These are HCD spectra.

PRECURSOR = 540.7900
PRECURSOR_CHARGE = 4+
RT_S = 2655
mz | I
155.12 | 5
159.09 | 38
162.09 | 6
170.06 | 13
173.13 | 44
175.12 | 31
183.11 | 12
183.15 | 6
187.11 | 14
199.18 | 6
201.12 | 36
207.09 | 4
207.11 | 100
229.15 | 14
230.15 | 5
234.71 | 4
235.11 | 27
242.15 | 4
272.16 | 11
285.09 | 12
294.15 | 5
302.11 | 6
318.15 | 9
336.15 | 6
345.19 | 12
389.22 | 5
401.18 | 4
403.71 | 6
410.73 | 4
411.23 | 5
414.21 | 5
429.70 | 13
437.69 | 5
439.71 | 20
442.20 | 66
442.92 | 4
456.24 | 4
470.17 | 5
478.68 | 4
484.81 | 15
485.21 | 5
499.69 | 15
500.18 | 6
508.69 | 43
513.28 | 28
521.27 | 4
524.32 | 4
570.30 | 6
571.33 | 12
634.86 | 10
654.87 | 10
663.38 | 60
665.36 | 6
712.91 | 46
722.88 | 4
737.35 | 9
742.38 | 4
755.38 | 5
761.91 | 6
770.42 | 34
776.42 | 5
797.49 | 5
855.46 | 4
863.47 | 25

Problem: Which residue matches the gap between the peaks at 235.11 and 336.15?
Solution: Spacing 101.04 -> threonine (T), residue mass 101.05.

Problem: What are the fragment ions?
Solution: 175.12 = y1 | 571.33 = y4 | 484.81 = y7^2+ | 634.86 = y10^2+ | 663.38 = y11^2+ | 712.91 = y12^2+ | 770.42 = y13^2+ | 863.47 = y14^2+ | 235.11 = b2 | 336.15 = b3 | 654.87 = y11-17^2+ | 761.91 = y13-17^2+ | 318.15 = b3-18 | 207.11 = a2 | 173.13 = internal TV-28 | 183.11 = internal TV-18 | 201.12 = internal TV | 302.11 = internal WD | 401.18 = internal VWD | 159.09 = imm. W

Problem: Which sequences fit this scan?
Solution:
#1 SFTVWDVGGQDKIRPLWR [almost certain, 99%]

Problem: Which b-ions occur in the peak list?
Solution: b2 and b3.

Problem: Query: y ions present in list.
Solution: y1, y4, y7, y10, y11, y12, y13 and y14.

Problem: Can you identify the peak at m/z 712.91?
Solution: At m/z 712.91 the ion is y12^2+, which denotes the last 12 residues (VGGQDKIRPLWR), charge 2+.